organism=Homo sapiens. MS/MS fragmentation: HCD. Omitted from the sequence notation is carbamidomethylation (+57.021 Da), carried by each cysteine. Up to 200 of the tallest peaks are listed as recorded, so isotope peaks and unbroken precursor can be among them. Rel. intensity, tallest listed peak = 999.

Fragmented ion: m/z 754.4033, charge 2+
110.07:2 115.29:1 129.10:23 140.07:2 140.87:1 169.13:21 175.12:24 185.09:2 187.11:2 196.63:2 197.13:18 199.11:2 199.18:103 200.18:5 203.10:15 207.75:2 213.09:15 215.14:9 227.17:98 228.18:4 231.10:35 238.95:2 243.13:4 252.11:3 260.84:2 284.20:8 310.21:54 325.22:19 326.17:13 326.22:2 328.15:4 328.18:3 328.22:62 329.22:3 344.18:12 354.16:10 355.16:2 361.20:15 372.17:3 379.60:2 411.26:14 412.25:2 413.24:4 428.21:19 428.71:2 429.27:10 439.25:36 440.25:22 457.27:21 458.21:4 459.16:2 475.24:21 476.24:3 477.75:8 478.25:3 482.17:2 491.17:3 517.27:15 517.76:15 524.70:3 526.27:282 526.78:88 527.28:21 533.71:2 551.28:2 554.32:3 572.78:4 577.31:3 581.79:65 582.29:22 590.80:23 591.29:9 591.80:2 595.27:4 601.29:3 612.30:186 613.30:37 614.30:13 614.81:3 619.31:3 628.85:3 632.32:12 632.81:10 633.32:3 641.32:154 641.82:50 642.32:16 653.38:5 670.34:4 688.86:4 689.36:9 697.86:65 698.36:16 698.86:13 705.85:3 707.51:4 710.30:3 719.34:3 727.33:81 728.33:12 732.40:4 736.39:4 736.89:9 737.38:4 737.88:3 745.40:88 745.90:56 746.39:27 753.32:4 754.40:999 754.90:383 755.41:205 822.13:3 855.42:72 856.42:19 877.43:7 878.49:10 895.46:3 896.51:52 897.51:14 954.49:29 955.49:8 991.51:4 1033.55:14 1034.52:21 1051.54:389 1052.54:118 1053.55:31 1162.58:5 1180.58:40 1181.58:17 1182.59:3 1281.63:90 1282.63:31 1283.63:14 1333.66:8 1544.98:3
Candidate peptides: {"LLTEPVKDHNWR": "99%"}
Calculated mass: 1506.7943 Da
Matched intensity: 95%
Backbone bonds with an ion: 11 of 11
Source protein: Tripartite motif-containing protein 16 (TRIM16, O95361)
Location: 118-129
Residues the ladder does not order: none
Ion assignments:
H immonium 110.07
int(PV-CO) 169.13
y1 175.12
int(PV) 197.13
a2 199.18
a2 isotope 200.18
int(TE-CO) 203.10
int(TE-H2O) 213.09
int(LT) 215.14
b2 227.17
b2 isotope 228.18
int(TE) 231.10
int(HN) 252.11
b3-H2O 310.21
int(PVK) 325.22
int(EPV) 326.17
int(PVK) isotope 326.22
int(TEP) 328.15
b3 328.22
b3 isotope 329.22
int(LTE) 344.18
y2 361.20
y6++ 428.21
y6++ isotope 428.71
a4 429.27
b4-H2O 439.25
int(PVKD) 440.25
b4 457.27
y3-NH3 458.21
y3 475.24
y3 isotope 476.24
y7++ 477.75
y7++ isotope 478.25
y8-H2O++ 517.27
y8-NH3++ 517.76
y8++ 526.27
y8++ isotope 526.78
y8++ 2nd isotope 527.28
b5 554.32
int(PVKDH) 577.31
y9-H2O++ 581.79
y9-H2O++ isotope 582.29
y9++ 590.80
y9++ isotope 591.29
y9++ 2nd isotope 591.80
y4-NH3 595.27
y4 612.30
y4 isotope 613.30
y4 2nd isotope 614.30
y10-H2O++ 632.32
y10-H2O++ isotope 632.81
y10-H2O++ 2nd isotope 633.32
y10++ 641.32
y10++ isotope 641.82
y10++ 2nd isotope 642.32
b6 653.38
y11-H2O++ 688.86
y11++ 697.86
y11++ isotope 698.36
y11++ 2nd isotope 698.86
y5-NH3 710.30
y5 727.33
y5 isotope 728.33
prec-H2O++ 745.40
prec-H2O++ isotope 745.90
prec-H2O++ 2nd isotope 746.39
prec++ 754.40
prec++ isotope 754.90
prec++ 2nd isotope 755.41
y6 855.42
y6 isotope 856.42
b8 896.51
b8 isotope 897.51
y7 954.49
y7 isotope 955.49
y8-NH3 1034.52
y8 1051.54
y8 isotope 1052.54
y8 2nd isotope 1053.55
y9-H2O 1162.58
y9 1180.58
y9 isotope 1181.58
y9 2nd isotope 1182.59
y10 1281.63
y10 isotope 1282.63
y10 2nd isotope 1283.63